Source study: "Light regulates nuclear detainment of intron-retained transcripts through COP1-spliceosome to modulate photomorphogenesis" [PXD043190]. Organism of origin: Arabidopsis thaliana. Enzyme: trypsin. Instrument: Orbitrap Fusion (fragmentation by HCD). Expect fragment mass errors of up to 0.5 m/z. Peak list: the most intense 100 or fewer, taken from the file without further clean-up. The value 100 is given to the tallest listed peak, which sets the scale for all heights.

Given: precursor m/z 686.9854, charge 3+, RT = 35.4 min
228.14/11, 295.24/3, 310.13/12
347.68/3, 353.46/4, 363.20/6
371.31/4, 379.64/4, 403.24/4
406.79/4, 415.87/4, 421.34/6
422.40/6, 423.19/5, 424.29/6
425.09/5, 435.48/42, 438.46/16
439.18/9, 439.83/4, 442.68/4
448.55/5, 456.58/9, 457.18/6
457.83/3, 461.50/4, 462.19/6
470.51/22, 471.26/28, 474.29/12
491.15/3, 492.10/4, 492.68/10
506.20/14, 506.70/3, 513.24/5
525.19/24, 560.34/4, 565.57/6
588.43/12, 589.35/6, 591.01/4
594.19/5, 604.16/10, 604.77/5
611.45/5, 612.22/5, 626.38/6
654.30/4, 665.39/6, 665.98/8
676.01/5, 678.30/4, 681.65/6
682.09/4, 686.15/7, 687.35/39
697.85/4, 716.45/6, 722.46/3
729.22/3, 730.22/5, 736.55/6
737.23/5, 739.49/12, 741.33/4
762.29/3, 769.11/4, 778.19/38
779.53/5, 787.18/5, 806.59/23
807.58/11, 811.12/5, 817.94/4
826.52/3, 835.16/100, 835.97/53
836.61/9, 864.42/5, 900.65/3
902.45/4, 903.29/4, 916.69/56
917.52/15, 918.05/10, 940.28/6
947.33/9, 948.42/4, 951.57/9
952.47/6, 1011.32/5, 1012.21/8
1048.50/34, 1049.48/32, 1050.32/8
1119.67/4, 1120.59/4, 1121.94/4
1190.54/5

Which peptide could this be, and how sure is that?
#1 GHDM(ox)HM(ox)QAAPSQAELLYK [secure]

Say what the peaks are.
mz,ion
665.39,y5
864.42,y7
951.57,y8
1048.50,y9
525.19,y9^2
1119.67,y10
1190.54,y11
457.18,b4
594.19,b5
741.33,b6
435.48,b7^2
940.28,b8
470.51,b8^2
1011.32,b9
506.20,b9^2
439.18,b4-H2O
310.13,y2 or b3
952.47,y8 13C
1120.59,y10 13C

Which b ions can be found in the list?
b4, b5, b6, b7, b8 and b9.

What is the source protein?
Pre-mRNA-splicing factor SLU7-B (SMP2, O23174), residues 309 to 326 (shared; other genes: 1).